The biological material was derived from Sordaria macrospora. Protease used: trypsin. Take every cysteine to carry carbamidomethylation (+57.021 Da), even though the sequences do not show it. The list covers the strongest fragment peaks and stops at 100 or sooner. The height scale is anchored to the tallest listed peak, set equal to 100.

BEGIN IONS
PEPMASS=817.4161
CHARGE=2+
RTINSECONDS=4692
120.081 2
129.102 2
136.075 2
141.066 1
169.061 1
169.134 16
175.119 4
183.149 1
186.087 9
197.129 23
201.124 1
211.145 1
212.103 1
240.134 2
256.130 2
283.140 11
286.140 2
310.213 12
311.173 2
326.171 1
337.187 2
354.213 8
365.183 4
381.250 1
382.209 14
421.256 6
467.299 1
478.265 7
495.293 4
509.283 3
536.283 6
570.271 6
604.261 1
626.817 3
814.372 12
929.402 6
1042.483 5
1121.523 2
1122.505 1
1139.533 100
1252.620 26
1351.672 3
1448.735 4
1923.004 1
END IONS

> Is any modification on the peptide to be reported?
Modifications to report: none.

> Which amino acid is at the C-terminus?
Arginine (R).

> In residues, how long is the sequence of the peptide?
Peptide length = 14 residues.

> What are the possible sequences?
ANPVLPLDYDDFVR
Probability: 99%

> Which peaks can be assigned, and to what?
ion	m/z
y(9)	1139.53
y(10)	1252.62
int(PV)	197.13
int(PV-CO)	169.13
b(4)	382.21
y(6)	814.37
int(PVL)	310.21
b(3)	283.14
b(2)	186.09
a(4)	354.21
b(5)-NH3	478.27
y(4)	536.28
y(3)	421.26
y(7)	929.40
y(9)²⁺	570.27
y(8)	1042.48
b(4)-NH3	365.18
y(12)	1448.74
b(5)	495.29
y(1)	175.12
y(10)²⁺	626.82
Imm-F	120.08
y(9)-H2O	1121.52
int(NPV)	311.17
Imm-Y	136.08
y(9)-NH3	1122.51
int(LP-CO)	183.15
int(PLDYD)	604.26
int(LP)	211.15
int(NP)	212.10
int(PLD)	326.17
b(2)-NH3	169.06
a(5)	467.30

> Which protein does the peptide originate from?
Glycogen [starch] synthase (SMACR_06646, A0A8S8ZZL8), residues 475 to 488.